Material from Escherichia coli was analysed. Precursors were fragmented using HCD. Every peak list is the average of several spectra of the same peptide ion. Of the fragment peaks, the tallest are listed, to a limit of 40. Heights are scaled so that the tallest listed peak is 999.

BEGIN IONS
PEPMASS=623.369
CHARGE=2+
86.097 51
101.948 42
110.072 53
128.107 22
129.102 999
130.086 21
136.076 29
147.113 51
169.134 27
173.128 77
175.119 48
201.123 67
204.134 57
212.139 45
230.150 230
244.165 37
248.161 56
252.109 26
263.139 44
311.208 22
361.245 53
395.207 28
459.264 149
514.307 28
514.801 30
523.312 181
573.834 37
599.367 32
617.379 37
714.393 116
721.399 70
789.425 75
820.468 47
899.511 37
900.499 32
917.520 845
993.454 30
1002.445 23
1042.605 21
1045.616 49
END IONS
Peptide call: VTKPVFVRN(deam)GK - 0.99
Calculated mass: 1244.7241 Da | Backbone bonds with an ion: 7 of 10 | Species: Escherichia coli | Order not fixed by the main ion series: F6-N9
Interpreted peaks: y1-H2O (129.102) | y8 (917.520) | int(TK) (230.150) | y9^2 (523.312) | y8^2 (459.264) | int(PVFVRN(deam)) (714.393) | a2 (173.128) | y6 (721.399) | b2 (201.123) | y2 (204.134) | y1 (147.113) | y9 (1045.616) | y7 (820.468) | int(TK-H2O) (212.139) | y10^2 (573.834) | y8-NH3 (900.499) | int(PVFVR) (599.367) | y9-NH3^2 (514.801) | b3-H2O (311.208) | b9 (1042.605) | y1-NH3 (130.086)